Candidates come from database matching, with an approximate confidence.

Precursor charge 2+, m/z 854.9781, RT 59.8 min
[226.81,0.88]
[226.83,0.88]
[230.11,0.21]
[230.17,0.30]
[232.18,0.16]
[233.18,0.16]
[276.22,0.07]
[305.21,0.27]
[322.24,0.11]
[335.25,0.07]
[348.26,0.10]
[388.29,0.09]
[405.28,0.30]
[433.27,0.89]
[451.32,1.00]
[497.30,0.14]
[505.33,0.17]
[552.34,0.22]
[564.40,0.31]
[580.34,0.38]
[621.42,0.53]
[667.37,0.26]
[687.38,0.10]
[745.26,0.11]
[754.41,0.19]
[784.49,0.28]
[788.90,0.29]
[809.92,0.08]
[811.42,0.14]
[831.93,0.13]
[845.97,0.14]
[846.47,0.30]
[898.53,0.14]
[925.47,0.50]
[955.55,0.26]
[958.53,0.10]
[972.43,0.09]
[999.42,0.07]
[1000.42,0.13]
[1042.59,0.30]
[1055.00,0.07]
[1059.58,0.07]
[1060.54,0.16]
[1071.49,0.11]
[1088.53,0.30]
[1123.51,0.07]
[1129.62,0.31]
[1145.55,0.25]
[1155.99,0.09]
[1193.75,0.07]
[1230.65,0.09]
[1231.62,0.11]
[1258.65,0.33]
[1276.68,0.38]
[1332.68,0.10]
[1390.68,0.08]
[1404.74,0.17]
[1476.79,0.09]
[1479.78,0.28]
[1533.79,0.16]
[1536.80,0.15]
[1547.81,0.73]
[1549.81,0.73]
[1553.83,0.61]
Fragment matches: 305.21 cleaved tag; 405.28 a1; 433.27 b1; 451.32 y1; 552.34 a2; 564.40 y2; 580.34 b2; 621.42 y3; 667.37 b3; 754.41 b4; 784.49 y4; 811.42 b5; 845.97 p-H2O++; 846.47 p-NH3++; 898.53 y5; 925.47 b6; 955.55 y6; 1042.59 y7; 1060.54 a7; 1088.53 b7; 1129.62 y8; 1145.55 b8; 1230.65 a9; 1258.65 b9; 1276.68 y9
Putative peptide: (+304.21)-QFSSGNYGLK(+304.21)
How sure: very high
Elemental formula: C65[13C]14H123N15[15N]4O22
Calculated monoisotopic mass: 1707.9441 Da
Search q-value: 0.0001
Species: Bdellovibrio bacteriovorus
Measured neutral mass: 1707.942 Da
Stretches of unproven order: none

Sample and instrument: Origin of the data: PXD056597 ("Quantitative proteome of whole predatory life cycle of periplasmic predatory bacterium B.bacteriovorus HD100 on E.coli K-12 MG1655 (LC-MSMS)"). Sample organism: Bdellovibrio bacteriovorus HD100. Conditions of this sample: strain: HD100 and K-12 MG1655; material: cell pellet; genotype: wild type; medium: Ca/HEPES buffer. The digesting enzyme was trypsin. Instrument of acquisition: Orbitrap Fusion Lumos.